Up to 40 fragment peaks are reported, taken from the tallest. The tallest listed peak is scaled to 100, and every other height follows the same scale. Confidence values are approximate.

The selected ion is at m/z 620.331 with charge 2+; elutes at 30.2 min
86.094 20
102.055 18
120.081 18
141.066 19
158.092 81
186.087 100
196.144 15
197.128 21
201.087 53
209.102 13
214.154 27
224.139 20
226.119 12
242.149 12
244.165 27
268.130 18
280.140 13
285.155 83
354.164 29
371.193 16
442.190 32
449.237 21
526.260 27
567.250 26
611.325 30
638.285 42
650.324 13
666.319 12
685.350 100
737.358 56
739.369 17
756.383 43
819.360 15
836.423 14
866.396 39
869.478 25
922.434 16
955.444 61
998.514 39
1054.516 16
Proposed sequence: QLELAPSQEPK (very strong)
Formula: C54H90N14O19
Theoretical neutral mass: 1238.6507 Da
Intensity explained: 36%
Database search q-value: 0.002
Source protein: Polyketide synthase protein (SMACR_07685, A0A8S8ZY07)
Position in protein: 1657-1667
Assignments: Imm-L/I 86.094, Imm-E 102.055, a2 214.154, b2-H2O 224.139, b2 242.149, y2 244.165, b3-NH3 354.164, b3 371.193, int PSQE 442.190, parent-H2O^2 611.325, y6 685.350, y7-NH3 739.369, y7 756.383, y8 869.478, y9 998.514

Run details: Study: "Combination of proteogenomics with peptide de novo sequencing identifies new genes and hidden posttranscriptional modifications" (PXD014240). Organism of origin: Sordaria macrospora. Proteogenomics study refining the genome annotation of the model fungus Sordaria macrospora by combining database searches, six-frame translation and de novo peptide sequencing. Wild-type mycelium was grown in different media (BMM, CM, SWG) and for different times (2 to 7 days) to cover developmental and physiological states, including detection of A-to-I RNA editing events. Experimental condition: strain: R19027 (wild type); genotype: wild type; genome: PRJNA391581; material: mycelium; time: 7 days; medium: BMM liquid medium; method: trypsin digestion, pH 8. Protein digestion was performed with trypsin.